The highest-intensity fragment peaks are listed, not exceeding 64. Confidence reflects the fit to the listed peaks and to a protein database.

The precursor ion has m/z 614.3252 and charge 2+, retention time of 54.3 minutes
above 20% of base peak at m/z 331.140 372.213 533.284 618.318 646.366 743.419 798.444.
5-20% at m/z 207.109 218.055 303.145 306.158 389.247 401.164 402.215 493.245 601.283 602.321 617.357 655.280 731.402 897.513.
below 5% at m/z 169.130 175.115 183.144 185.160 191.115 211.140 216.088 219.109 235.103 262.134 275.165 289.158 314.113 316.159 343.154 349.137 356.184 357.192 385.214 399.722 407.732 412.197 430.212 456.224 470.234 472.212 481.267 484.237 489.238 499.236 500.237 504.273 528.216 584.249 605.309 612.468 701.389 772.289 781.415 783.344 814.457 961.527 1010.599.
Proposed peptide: C(+57.02)GLVPVLAENR
Match probability: 99%
Molecular formula: C52H90N16O16S
Mass error: -6.8 ppm
Neutral mass: 1226.636 Da
Stretches of unproven order: C1-G2, A8-E9
Fragment matches: 175.115 = y1; 218.055 = b2; 289.158 = y2; 303.145 = a3; 331.140 = b3; 399.722 = y7^2+; 402.215 = a4; 412.197 = b4-H2O; 430.212 = b4; 472.212 = y4-NH3; 489.238 = y4; 602.321 = y5; 605.309 = p-H2O^2+; 701.389 = y6; 781.415 = y7-NH3; 798.444 = y7; 897.513 = y8; 1010.599 = y9

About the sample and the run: Digestion: trypsin. Acquired on impact II.